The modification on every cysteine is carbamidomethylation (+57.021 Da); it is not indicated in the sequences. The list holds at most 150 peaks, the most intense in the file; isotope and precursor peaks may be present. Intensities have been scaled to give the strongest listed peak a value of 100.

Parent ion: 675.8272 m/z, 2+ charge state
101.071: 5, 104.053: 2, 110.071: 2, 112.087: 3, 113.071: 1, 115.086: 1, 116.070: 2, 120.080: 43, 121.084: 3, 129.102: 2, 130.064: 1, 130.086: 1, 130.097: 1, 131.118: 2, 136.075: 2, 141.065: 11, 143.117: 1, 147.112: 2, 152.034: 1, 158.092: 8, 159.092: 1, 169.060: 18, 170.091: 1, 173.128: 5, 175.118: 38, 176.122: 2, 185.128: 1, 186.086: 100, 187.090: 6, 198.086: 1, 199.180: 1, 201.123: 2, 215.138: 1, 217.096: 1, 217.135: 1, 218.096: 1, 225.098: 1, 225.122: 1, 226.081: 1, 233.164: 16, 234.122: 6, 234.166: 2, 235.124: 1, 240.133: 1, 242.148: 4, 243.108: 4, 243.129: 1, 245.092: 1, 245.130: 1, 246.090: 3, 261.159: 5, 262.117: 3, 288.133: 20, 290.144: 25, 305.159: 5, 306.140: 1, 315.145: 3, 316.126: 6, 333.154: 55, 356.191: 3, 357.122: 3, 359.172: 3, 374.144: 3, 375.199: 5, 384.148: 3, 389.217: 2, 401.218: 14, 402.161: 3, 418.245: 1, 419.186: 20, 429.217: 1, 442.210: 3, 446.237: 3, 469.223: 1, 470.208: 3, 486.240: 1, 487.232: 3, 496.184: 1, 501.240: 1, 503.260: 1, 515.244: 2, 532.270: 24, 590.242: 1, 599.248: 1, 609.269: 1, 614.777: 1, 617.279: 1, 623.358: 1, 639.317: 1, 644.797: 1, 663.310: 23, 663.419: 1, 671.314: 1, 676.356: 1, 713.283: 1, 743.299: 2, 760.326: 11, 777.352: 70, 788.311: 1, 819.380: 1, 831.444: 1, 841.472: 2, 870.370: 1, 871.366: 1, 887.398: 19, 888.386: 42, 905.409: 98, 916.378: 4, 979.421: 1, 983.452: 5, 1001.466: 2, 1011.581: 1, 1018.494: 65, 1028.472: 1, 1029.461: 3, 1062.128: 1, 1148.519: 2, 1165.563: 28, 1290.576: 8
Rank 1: ANFLQNMIEDR
Confidence: 99%
Mods: none
Calculated mass: 1349.6398 Da
Precursor mass error: +0.0 ppm
From protein: Protein transport protein Sec24A (SEC24A, O95486)
Protein positions: 1063-1073
Annotated peaks: 101.071 immonium Q, 104.053 immonium M, 112.087 immonium R-NH3, 120.080 immonium F, 121.084 immonium F iso1, 158.092 a2, 169.060 b2-NH3, 175.118 y1, 176.122 y1 iso1, 186.086 b2, 187.090 b2 iso1, 217.135 internal-MI-CO, 218.096 internal-NM-CO, 233.164 internal-FL-CO, 234.122 internal-NF-CO, 234.166 internal-FL-CO iso1, 235.124 internal-NF-CO iso1, 242.148 internal-LQ, 243.108 internal-QN, 245.130 internal-MI, 246.090 internal-NM, 261.159 internal-FL, 262.117 internal-NF, 290.144 y2, 305.159 a3, 315.145 b3-H2O, 316.126 b3-NH3, 333.154 b3, 356.191 internal-LQN, 359.172 internal-NMI, 374.144 internal-QNM, 375.199 internal-NFL, 389.217 internal-FLQ, 402.161 y3-NH3, 418.245 a4, 419.186 y3, 446.237 b4, 487.232 internal-LQNM, 501.240 y8-NH3 2+, 503.260 internal-NFLQ, 515.244 y4-NH3, 532.270 y4, 663.310 y5, 671.314 b6-NH3, 760.326 y6-NH3, 777.352 y6, 819.380 b7, 887.398 y7-H2O, 888.386 y7-NH3, 905.409 y7, 1001.466 y8-NH3, 1018.494 y8, 1165.563 y9

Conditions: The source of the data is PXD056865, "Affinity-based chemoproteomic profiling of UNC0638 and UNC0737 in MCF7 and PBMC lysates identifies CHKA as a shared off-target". Origin (species): Homo sapiens. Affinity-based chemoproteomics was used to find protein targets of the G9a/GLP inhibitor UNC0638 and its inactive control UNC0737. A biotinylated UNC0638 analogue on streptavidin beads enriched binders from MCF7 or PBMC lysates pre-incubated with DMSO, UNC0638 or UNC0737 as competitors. Recorded for this sample: strain: peripheral blood mononuclear cells; material: whole cell lysate; extract: affinity pull-down on immobilised UNC0965 (biotinylated UNC0638). The protein sample was treated with trypsin for digestion. Note that the instrument was Q Exactive. Where isotope peaks gave a fragment's charge, it was converted to its singly charged m/z.